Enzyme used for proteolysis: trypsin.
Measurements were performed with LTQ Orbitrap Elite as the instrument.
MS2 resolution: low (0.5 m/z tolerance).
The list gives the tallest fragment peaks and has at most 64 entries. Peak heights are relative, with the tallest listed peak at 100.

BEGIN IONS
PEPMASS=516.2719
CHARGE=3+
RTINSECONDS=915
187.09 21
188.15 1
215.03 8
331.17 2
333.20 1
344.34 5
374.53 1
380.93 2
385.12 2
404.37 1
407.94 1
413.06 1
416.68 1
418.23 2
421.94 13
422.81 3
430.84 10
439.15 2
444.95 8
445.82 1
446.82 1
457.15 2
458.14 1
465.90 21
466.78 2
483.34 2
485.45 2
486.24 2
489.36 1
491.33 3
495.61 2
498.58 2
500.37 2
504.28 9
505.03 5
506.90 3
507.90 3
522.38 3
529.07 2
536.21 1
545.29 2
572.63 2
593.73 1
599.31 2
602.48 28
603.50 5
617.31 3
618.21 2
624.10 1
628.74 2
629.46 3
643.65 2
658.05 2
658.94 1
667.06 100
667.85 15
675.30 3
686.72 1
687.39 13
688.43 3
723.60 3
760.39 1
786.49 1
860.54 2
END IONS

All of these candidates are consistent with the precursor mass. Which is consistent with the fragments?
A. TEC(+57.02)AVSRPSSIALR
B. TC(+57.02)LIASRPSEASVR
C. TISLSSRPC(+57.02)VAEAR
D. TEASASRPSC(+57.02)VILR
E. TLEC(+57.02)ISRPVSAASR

Option E. Matched b and y ions stand at 3 for A, 4 for B, 8 for C, 7 for D and 20 for E.

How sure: almost certain, 99%
Peaks accounted for: {"a_2": 187.09, "b_2": 215.03, "b_7-18^2+": 421.94, "b_7^2+": 430.84, "y_9^2+": 465.90, "y_5": 491.33, "b_4": 504.28, "y_10^2+": 522.38, "y_11^2+": 602.48, "b_5": 617.31, "y_12^2+": 667.06, "y_7": 687.39, "y_7 isotope": 688.43, "y_13^2+": 723.60, "b_7": 860.54}